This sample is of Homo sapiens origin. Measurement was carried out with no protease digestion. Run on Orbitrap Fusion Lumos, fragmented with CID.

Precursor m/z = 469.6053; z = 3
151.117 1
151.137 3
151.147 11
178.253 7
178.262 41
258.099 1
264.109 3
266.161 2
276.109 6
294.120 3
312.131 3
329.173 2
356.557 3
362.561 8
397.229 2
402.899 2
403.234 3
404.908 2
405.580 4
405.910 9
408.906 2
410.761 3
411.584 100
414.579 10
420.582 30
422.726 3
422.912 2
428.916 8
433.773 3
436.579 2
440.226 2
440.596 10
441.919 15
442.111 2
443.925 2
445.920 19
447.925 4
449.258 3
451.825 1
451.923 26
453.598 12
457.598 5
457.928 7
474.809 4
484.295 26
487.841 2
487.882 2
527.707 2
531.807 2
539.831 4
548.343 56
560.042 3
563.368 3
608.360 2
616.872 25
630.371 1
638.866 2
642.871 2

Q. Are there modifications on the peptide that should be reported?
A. No modification to report.

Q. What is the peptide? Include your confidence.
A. SSHKTFRIKRF
P(correct): 99%

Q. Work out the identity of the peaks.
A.
- 563.368: y4
- 433.773: y6^2
- 484.295: y7^2
- 548.343: y8^2
- 616.872: y9^2
- 411.584: y9^3
- 440.596: y10^3
- 312.131: b3
- 440.226: b4
- 422.726: b7^2
- 539.831: y8-NH3^2
- 608.360: y9-NH3^2
- 294.120: b3-H2O